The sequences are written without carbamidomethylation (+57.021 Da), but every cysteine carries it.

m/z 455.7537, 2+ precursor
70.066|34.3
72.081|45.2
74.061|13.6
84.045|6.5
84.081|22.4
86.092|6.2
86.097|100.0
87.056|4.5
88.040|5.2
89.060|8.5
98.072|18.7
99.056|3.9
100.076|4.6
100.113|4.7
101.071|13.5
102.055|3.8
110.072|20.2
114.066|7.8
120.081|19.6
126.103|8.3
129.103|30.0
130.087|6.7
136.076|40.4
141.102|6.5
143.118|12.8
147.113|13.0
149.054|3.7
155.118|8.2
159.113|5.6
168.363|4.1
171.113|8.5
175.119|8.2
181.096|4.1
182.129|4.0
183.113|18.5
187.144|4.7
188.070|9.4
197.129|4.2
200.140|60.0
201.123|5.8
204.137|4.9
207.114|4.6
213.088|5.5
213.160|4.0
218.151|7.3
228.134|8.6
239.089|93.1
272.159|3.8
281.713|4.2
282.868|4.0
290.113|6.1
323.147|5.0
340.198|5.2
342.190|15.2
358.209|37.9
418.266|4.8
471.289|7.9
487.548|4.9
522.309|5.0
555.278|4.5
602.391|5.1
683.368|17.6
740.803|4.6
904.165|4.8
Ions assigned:
147.113  y1 +K
204.137  y2 +G
358.209  y4 +PG
471.289  y5 +I
683.368  y7 +PD
342.190  y7(2+)
228.134  b2 +NL
129.103  y1-H2O
130.087  y1-NH3
340.198  y4-H2O
87.056  a1
200.140  a2
70.066  immonium P
84.081  immonium K-NH3
86.097  immonium L/I
88.040  immonium D
Sequence: NLPDIPGGK
Match confidence: confident
PTMs: none
Chemical formula: C40H67N11O13
Backbone bonds with an ion: 5 of 8
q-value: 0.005
Measured neutral mass: 909.493 Da
Residues the ladder does not order: N1-L2, P3-D4, P6-G7

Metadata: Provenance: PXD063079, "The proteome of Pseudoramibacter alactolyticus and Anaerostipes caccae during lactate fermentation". Organisms in this study: Anaerostipes caccae and Pseudoramibacter alactolyticus. Experimental condition: material: cells; time: mid-exponential phase. The peptides come from proteins digested with trypsin. Fragmentation by HCD; spectra measured on Q Exactive.